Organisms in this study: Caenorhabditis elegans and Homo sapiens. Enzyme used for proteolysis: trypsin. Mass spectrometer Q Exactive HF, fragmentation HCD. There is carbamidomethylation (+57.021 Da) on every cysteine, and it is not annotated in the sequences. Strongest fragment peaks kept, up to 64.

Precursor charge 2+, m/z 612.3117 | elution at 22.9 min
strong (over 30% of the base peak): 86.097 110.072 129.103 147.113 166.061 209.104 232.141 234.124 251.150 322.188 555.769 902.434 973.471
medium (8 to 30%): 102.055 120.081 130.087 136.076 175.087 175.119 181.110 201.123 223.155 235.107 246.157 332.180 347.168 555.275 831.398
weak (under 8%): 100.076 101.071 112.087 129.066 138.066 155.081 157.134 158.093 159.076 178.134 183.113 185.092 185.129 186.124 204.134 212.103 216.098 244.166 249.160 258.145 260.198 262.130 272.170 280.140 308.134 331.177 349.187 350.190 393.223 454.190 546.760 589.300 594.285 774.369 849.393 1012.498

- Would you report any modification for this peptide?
  No reportable modification.

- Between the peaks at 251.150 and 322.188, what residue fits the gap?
  For a gap of 71.038, the match is alanine (A), with residue mass 71.037.

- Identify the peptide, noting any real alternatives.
  IHAAGGQIEDGR (99%)

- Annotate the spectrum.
  175.12 (y1); 232.14 (y2); 347.17 (y3); 589.30 (y5); 774.37 (y7); 831.40 (y8); 902.43 (y9); 973.47 (y10); 555.77 (y11²⁺); 251.15 (b2); 322.19 (b3); 393.22 (b4); 158.09 (y1-NH3); 546.76 (y11-H2O²⁺); 223.16 (a2); 129.07 (int. AG); 181.11 (int. HA-CO); 209.10 (int. HA); 280.14 (int. HAA); 86.10 (Imm-L/I); 101.07 (Imm-Q); 102.06 (Imm-E); 110.07 (Imm-H); 112.09 (Imm-R-NH3)